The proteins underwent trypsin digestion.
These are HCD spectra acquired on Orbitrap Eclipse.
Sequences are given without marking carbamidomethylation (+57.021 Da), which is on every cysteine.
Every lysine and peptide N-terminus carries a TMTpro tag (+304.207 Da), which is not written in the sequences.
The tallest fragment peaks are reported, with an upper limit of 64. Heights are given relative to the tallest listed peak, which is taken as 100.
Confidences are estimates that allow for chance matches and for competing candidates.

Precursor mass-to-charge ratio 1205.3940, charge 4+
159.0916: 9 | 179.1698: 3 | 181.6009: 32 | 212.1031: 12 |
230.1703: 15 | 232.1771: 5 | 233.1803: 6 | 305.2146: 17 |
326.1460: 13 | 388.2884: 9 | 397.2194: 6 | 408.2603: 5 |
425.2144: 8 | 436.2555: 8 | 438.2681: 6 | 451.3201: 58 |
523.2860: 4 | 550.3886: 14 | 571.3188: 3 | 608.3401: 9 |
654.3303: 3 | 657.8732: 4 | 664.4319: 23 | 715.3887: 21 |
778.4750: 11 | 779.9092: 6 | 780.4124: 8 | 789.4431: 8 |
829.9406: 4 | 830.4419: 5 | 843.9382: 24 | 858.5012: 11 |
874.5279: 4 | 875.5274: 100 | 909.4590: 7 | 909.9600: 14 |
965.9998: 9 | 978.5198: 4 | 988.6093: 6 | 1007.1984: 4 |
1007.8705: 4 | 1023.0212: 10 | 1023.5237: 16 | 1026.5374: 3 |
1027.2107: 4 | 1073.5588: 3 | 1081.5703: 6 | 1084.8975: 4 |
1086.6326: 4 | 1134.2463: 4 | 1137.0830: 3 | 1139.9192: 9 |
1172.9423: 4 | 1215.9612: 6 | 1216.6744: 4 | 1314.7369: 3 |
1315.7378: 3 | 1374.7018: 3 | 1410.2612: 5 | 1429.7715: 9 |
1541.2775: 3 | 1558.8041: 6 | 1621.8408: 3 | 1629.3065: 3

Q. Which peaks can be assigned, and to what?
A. y1 = 451.3201, y2 = 550.3886, y3 = 664.4319, y4 = 778.4750, y5 = 875.5274, y5^2 = 438.2681, y6 = 988.6093, b1 = 436.2555, b2 = 523.2860, b3 = 654.3303, b4 = 1086.6326, b5^2 = 608.3401, b6 = 1314.7369, b6^2 = 657.8732, b7 = 1429.7715, b7^2 = 715.3887, b8 = 1558.8041, b8^2 = 779.9092, b9^2 = 843.9382, b10^2 = 909.4590, b11^2 = 965.9998, b12^2 = 1023.0212, b18^3 = 1007.1984, y5-NH3 = 858.5012, a1 = 408.2603, int PN = 212.1031, int PNN = 326.1460, int PNNV = 425.2144, imm W = 159.0916, tag ion = 305.2146, b8^2 13C = 780.4124, b10^2 13C = 909.9600, b12^2 13C = 1023.5237, b6 13C = 1315.7378

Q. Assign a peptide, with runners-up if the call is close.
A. MSMKEVDEQMLNVQNKNSSYFVEWIPNNVK
Estimated confidence: 0.99

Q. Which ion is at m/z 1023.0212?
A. The peak at m/z 1023.0212 is the ion b12^2, which here means the first 12 residues (MSMKEVDEQMLN), charge 2+.